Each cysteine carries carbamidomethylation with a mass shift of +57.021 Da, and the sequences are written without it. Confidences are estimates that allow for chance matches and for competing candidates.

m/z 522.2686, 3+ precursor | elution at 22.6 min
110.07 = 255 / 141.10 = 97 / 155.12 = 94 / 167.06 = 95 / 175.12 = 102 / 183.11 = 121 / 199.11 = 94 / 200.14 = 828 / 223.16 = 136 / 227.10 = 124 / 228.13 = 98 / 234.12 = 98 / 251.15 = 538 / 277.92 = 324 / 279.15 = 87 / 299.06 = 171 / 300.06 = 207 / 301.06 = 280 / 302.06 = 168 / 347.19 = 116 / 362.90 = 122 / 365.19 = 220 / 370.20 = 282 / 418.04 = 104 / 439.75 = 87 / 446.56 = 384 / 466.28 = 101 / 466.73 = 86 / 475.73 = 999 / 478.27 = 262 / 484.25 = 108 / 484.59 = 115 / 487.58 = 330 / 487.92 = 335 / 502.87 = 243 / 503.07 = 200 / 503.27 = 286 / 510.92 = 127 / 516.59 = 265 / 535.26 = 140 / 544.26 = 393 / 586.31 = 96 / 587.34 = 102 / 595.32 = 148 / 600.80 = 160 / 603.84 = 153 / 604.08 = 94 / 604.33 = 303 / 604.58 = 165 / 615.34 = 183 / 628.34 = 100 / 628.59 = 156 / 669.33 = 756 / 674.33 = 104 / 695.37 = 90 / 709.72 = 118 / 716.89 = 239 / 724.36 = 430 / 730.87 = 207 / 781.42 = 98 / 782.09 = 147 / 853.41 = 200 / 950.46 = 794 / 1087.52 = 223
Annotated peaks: 110.07 = immonium H, 175.12 = y(1), 199.11 = int. PE-CO, 200.14 = a(2), 223.16 = int. IH-CO, 227.10 = int. PE, 228.13 = b(2), 251.15 = int. IH, 347.19 = b(3)-H2O, 365.19 = b(3), 446.56 = y(10) 3+, 466.28 = y(3), 466.73 = y(7)-H2O 2+, 475.73 = y(7) 2+, 478.27 = b(4), 484.25 = y(11) 3+, 484.59 = y(11) 3+ 13C, 516.59 = parent-NH3 3+, 535.26 = y(8)-H2O 2+, 544.26 = y(8) 2+, 587.34 = a(5), 595.32 = y(4), 600.80 = y(9) 2+, 615.34 = b(5), 669.33 = y(10) 2+, 724.36 = y(5), 853.41 = y(6), 950.46 = y(7), 1087.52 = y(8)
Possible sequences:
- NIHLHPEEEKYR (prob. 99%)
PTMs: none | Elemental formula: C69H105N21O21 | Theoretical neutral mass: 1563.7794 Da | Backbone bonds with an ion: 10 of 11 | Source protein: UBX domain-containing protein 6 (UBXN6, Q9BZV1) | Protein positions: 184-195 | Species: Homo sapiens | Neutral mass: 1563.784 Da | Stretches of unproven order: K10-Y11

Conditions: Species sampled: Homo sapiens. For these spectra the fragmentation method was HCD.